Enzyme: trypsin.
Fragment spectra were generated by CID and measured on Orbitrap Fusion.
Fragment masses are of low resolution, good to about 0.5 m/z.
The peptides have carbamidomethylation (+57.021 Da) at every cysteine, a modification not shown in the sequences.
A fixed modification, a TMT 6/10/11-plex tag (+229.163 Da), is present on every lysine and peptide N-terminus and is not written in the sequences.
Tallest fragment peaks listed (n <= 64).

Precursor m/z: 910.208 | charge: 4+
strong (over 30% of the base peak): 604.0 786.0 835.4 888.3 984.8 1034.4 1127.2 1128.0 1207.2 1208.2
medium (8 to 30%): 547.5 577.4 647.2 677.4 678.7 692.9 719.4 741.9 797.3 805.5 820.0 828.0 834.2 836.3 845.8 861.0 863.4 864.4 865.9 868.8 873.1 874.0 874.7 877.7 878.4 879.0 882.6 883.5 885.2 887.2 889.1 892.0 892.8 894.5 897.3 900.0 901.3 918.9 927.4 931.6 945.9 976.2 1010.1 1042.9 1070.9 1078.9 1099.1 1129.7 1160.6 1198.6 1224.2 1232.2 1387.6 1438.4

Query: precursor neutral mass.
3636.803 Da [(m/z − 1.00728) × 4].

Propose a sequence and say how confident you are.
LPHSVTCSLCGEVDQNEETQDFEKK
ID confidence: almost certain

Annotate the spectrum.
- 984.8: y12(2+)
- 786.0: b12(2+)
- 1034.4: y13(2+)
- 835.4: b13(2+)
- 1128.0: y15(2+)
- 692.9: b10(2+)
- 1099.1: y14(2+)
- 1438.4: y20(2+)
- 577.4: b3
- 1387.6: y19(2+)

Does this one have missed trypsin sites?
1 missed: after K24.

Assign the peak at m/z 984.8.
That's y12(2+) at m/z 984.8, in other words the last 12 residues (DQNEETQDFEKK), charge 2+.